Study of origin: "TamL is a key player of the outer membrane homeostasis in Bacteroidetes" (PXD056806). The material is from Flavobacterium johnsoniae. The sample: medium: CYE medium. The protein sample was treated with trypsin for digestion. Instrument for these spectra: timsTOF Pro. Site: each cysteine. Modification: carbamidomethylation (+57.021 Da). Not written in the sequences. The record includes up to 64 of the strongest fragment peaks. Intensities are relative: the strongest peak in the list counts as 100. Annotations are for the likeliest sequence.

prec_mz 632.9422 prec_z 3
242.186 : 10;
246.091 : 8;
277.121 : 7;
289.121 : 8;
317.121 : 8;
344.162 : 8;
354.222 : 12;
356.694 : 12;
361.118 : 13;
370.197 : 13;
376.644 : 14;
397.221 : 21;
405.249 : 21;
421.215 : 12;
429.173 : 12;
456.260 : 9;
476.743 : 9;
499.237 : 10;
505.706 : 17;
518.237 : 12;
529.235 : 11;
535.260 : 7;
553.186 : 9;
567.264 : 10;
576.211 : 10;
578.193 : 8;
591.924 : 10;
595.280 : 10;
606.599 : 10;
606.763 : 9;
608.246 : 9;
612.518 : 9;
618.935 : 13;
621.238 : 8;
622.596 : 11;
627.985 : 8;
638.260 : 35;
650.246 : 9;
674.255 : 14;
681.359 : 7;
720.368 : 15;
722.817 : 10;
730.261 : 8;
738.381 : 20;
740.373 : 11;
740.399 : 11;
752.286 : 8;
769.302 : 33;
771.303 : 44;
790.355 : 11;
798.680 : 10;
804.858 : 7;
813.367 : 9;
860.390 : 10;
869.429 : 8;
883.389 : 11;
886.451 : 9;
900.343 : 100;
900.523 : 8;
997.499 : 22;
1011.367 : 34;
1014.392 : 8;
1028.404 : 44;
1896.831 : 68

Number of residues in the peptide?
Length: 15 residues.

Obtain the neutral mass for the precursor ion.
From (m/z − 1.00728) × 3 we get 1895.805 Da.

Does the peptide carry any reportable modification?
No.

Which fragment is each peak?
900.343 (y7), 1028.404 (y8), 638.260 (y5), 1011.367 (y8-17), 769.302 (y6), 405.249 (b3), 738.381 (b6), 505.706 (y8-18^2+), 720.368 (b6-18), 376.644 (y6-17^2+), 361.118 (internal-MND), 499.237 (b8^2+), 242.186 (b2), 752.286 (y6-17), 246.091 (internal-MN), 621.238 (y5-17), 869.429 (b7), 681.359 (b5)

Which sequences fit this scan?
LKYFEGMQMMNDMMK
Match confidence: 0.99

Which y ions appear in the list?
y5, y6, y7 and y8.

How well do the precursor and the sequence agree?
Theoretical m/z = 632.9444, thus error = -3.4 ppm.

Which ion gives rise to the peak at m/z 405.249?
m/z 405.249 represents b3, namely the first 3 residues (LKY), charge 1+.

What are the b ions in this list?
b2, b3, b5, b6, b7 and b8.